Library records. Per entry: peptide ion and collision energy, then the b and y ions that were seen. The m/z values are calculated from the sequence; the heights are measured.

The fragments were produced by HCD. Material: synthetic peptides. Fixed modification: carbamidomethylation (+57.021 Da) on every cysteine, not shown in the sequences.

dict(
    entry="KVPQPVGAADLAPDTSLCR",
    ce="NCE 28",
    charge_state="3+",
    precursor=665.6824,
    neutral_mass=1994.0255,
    mz=[175.1190, 228.1707, 389.2345, 424.7002, 453.2820, 460.2187, 482.2665, 535.2657, 538.8086, 574.3271, 636.3134, 751.3403, 771.8827, 848.3931, 884.4384, 919.4302, 963.5258, 1076.6099, 1147.6470],
    intensity=[2, 2, 2, 68, 2, 7, 9, 6, 16, 12, 15, 12, 2, 100, 2, 13, 28, 7, 18],
    annotation=["y1", "b2", "b8^2", "y7^2", "b4", "y8^2", "b10^2", "y4", "b11^2", "b12^2", "y5", "y6", "y15^2", "y7", "y17^2", "y8", "b10", "b11", "b12"]
)

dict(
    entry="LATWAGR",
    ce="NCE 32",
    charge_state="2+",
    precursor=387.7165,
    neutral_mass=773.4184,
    mz=[175.1190, 185.1284, 232.1404, 245.1321, 286.1761, 295.6559, 303.1775, 489.2568, 590.3045, 661.3416],
    intensity=[30, 32, 12, 5, 2, 1, 69, 49, 100, 49],
    annotation=["y1", "b2", "y2", "y4^2", "b3", "y5^2", "y3", "y4", "y5", "y6"]
)

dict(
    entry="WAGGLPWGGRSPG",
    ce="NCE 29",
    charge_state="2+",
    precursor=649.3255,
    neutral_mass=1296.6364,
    mz=[173.0921, 258.1237, 260.1241, 315.1452, 372.1666, 407.2037, 416.2252, 463.7458, 473.2467, 485.2507, 520.7672, 530.2681, 556.2858, 563.2831, 582.3035, 716.3475, 768.3828, 813.4002, 825.4042, 926.4843, 983.5057, 1038.5269, 1040.5272, 1111.5643, 1125.5588],
    intensity=[3, 10, 1, 3, 11, 19, 1, 1, 3, 17, 1, 11, 1, 1, 1, 7, 1, 100, 1, 3, 3, 1, 21, 7, 1],
    annotation=["y2", "b2", "y3", "b3", "b4", "y8^2", "y4", "y9^2", "y5", "b5", "y11^2", "y6", "y12^2", "b11^2", "b6", "y7", "b7", "y8", "b8", "y9", "y10", "b10", "y11", "y12", "b11"]
)

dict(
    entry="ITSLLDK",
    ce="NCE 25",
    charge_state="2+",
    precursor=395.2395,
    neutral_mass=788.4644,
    mz=[147.1128, 215.1390, 262.1397, 288.1736, 302.1711, 338.6974, 375.2238, 415.2551, 488.3079, 528.3392, 575.3399, 643.3661, 676.3876],
    intensity=[5, 25, 15, 1, 4, 1, 14, 2, 7, 1, 88, 1, 100],
    annotation=["y1", "b2", "y2", "y5^2", "b3", "y6^2", "y3", "b4", "y4", "b5", "y5", "b6", "y6"]
)

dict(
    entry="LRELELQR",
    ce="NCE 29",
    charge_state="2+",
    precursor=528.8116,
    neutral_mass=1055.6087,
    mz=[175.1190, 270.1924, 303.1775, 321.1845, 377.7265, 399.2350, 416.2616, 441.7558, 472.2696, 512.3191, 545.3042, 641.3617, 658.3882, 754.4457, 787.4308, 882.5043],
    intensity=[93, 22, 7, 3, 3, 19, 68, 4, 16, 14, 19, 100, 34, 55, 91, 79],
    annotation=["y1", "b2", "y2", "b5^2", "b6^2", "b3", "y3", "b7^2", "y7^2", "b4", "y4", "b5", "y5", "b6", "y6", "b7"]
)

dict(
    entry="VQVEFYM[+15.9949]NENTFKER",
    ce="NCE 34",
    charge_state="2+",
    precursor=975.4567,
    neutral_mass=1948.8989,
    mz=[175.1190, 228.1343, 304.1616, 327.2027, 432.2565, 456.2453, 579.3250, 592.7719, 674.3035, 680.3726, 766.3770, 794.4155, 812.3590, 923.4581, 1037.5011, 1184.5365, 1347.5997, 1494.6682, 1623.7108],
    intensity=[18, 100, 9, 18, 11, 10, 10, 2, 4, 6, 3, 14, 4, 11, 23, 9, 7, 8, 7],
    annotation=["y1", "b2", "y2", "b3", "y3", "b4", "y4", "y9^2", "y10^2", "y5", "b6", "y6", "y12^2", "y7", "y8", "y9", "y10", "y11", "y12"]
)

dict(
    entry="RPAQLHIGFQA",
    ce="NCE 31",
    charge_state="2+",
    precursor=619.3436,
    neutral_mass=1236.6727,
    mz=[218.1135, 352.2036, 408.7456, 422.2034, 437.2563, 453.2568, 510.7905, 535.2875, 566.3409, 574.8198, 672.3464, 703.3998, 816.4839, 873.5054, 1020.5737, 1081.5789],
    intensity=[34, 100, 31, 4, 90, 6, 52, 10, 31, 70, 10, 89, 47, 31, 32, 6],
    annotation=["y2", "b6^2", "b7^2", "y4", "b8^2", "b4", "b9^2", "y5", "b5", "b10^2", "y6", "b6", "b7", "b8", "b9", "y10"]
)

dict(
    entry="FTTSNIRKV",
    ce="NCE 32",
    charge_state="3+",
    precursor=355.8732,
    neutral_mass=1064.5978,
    mz=[118.0863, 246.1812, 249.1234, 258.1868, 315.2083, 358.7243, 402.2823, 409.2481, 459.7720, 515.3664, 629.4093, 716.4413, 817.4890],
    intensity=[3, 6, 3, 1, 5, 18, 15, 14, 4, 24, 50, 100, 12],
    annotation=["y1", "y2", "b2", "y4^2", "y5^2", "y6^2", "y3", "y7^2", "y8^2", "y4", "y5", "y6", "y7"]
)